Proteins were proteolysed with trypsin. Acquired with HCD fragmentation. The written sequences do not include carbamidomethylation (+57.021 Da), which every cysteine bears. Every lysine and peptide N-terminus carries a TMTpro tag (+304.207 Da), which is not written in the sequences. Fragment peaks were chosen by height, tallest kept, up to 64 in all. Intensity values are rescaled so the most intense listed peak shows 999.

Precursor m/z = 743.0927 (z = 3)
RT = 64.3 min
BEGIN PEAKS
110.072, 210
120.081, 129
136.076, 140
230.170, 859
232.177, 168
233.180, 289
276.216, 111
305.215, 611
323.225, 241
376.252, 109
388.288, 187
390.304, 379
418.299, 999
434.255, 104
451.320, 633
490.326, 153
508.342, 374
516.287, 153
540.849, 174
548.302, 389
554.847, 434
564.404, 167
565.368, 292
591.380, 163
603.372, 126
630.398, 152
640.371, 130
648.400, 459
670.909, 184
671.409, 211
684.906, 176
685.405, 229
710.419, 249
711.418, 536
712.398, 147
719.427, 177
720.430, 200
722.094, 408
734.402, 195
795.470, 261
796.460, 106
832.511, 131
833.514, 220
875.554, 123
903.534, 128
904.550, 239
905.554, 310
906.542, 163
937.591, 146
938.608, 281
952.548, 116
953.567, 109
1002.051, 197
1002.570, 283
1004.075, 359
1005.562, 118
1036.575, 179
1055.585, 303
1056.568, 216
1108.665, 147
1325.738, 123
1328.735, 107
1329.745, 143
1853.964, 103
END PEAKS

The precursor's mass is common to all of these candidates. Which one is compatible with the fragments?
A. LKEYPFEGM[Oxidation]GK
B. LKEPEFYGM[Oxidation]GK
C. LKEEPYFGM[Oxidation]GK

The answer is LKEEPYFGM[Oxidation]GK, option C. Compare the matched b and y ions: 5 for A, 6 for B and 8 for C.

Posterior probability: 99%
Peak labels: 451.32 -> y1, 508.34 -> y2, 712.40 -> y4, 418.30 -> b1, 490.33 -> b3++, 554.85 -> b4++, 603.37 -> b5++, 684.91 -> b6++, 591.38 -> y3-CH4SO, 648.40 -> y4-CH4SO, 795.47 -> y5-CH4SO, 1055.59 -> y7-CH4SO, 390.30 -> a1, 120.08 -> immonium F, 136.08 -> immonium Y, 305.22 -> intact tag, 685.41 -> b6++ isotope